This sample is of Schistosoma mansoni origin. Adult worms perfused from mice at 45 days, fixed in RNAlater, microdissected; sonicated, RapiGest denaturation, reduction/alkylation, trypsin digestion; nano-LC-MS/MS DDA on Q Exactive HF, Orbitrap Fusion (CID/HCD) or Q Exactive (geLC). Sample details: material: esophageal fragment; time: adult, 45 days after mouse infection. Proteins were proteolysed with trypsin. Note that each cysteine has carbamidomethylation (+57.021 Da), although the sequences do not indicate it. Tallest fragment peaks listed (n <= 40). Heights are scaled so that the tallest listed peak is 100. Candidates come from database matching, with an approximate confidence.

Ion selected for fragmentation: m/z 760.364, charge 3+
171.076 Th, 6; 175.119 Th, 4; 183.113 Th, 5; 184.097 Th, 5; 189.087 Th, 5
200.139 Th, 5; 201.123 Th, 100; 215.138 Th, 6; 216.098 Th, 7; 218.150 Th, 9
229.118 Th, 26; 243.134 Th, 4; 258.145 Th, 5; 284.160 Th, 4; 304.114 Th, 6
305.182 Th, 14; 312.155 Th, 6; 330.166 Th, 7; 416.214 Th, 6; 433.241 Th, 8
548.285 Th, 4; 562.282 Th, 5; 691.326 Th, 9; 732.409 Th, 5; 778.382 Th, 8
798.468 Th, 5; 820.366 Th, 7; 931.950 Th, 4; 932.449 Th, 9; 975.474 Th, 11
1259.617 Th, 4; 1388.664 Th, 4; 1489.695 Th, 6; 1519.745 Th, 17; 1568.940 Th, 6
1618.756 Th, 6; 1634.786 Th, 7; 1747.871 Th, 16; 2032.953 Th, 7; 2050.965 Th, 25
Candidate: N(+0.98)LTSDLDSLRETLEEEQSAK
Confidence in the match: 95%
Close rivals: none
Modifications: deamidation on N1
Theoretical neutral mass: 2278.0812 Da
Intensity explained: 82%
Backbone bonds with an ion: 12 of 19
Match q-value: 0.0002
Order not fixed by the main ion series: N1-L2, S8-L13, A19-K20
Peak identities: 201.123 a2, 229.118 b2, 2050.965 y18, 1519.745 y13, 1747.871 y15, 305.182 y3, 975.474 y17(2+), 691.326 y6, 932.449 y16(2+) isotope, 218.150 y2, 433.241 y4, 2032.953 y18-H2O, 216.098 internal-QS, 1634.786 y14, 330.166 b3, 820.366 y7, 304.114 internal-TSD, 312.155 b3-H2O, 215.138 internal-LT, 171.076 internal-TS-H2O, 416.214 y4-NH3, 189.087 internal-TS, 562.282 y5, 200.139 y2-H2O, 931.950 y16(2+), 243.134 internal-LE